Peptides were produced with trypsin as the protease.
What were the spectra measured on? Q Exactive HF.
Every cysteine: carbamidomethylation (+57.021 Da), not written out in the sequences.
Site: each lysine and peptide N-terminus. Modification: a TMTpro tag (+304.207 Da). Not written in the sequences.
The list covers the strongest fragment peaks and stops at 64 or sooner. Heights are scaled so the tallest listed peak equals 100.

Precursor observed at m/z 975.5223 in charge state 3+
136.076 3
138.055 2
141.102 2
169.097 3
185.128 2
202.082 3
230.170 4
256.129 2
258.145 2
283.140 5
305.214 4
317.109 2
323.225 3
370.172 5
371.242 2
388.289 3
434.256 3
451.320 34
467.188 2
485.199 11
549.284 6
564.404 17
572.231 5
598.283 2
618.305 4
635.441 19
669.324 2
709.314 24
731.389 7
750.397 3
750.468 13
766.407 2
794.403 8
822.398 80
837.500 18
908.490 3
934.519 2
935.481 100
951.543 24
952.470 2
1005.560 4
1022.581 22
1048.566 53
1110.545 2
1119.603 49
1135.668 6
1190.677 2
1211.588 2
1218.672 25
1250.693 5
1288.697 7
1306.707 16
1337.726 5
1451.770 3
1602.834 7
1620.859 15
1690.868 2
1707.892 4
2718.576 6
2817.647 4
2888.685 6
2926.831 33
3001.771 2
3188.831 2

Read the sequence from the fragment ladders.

From precursor m/z 975.5223 and charge 3+, the neutral mass comes to 2923.545 Da.

y ions in order from the C-terminus, measured from water plus a proton (19.018):
y1 451.320: +432.302 = K(+304.21)
y2 564.404: +113.084 = L/I
y3 635.441: +71.037 = A
y4 750.468: +115.027 = D
y5 837.500: +87.032 = S
y6 951.543: +114.043 = N
y7 1022.581: +71.038 = A
y8 1135.668: +113.087 = L/I
y9 1250.693: +115.025 = D
y10 1337.726: +87.033 = S
y11 1451.770: +114.044 = N
Step from the final y ion to the whole peptide (MH+): 1472.78 = a stretch of undetermined residues

Starting from a proton (1.007), the b series reads from the N-terminus:
b1 434.256: +433.249 = E with the terminal +304.21
b2 549.284: +115.028 = a mass that would fit D
b3 709.314: +160.030 = C(+57.02)
b4 822.398: +113.084 = L/I
b5 935.481: +113.083 = L/I
b6 1048.566: +113.085 = L/I
b7 1119.603: +71.037 = A
b8 1218.672: +99.069 = V

The complement of y 1451.770 lies 255.12 from b 1218.672: a stretch of undetermined residues

Partial sequence: E<115.028>CLLLAV<255.12>NSDLANSDALK. I and L are not distinguished.

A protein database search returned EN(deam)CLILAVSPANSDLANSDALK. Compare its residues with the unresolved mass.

N(deam) accounts for the 115.028 gap (calc. 115.027).
SPA accounts for the 255.12 gap (calc. 255.122).
Total: 2923.546 Da calculated, 2923.545 Da from the precursor.

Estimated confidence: 99%
Assignments: 935.481 b5, 822.398 b4, 1048.566 b6, 1119.603 b7, 451.320 y1, 1218.672 b8, 951.543 y6, 709.314 b3, 1022.581 y7, 635.441 y3, 837.500 y5, 564.404 y2, 750.468 y4, 485.199 internal PANSD, 794.403 a4, 1602.834 y13-NH3, 1135.668 y8, 549.284 b2, 283.140 internal PAN, 370.172 internal SPAN, 1337.726 y10, 1250.693 y9, 305.214 intact tag, 1005.560 y7-NH3, 202.082 internal NS, 1451.770 y11, 169.097 internal PA, 434.256 b1, 256.129 internal SPA, 598.283 internal PANSDL, 934.519 y6-NH3, 1190.677 a8, 141.102 internal PA-CO, 185.128 internal LA, 317.109 internal NSD, 258.145 internal AVS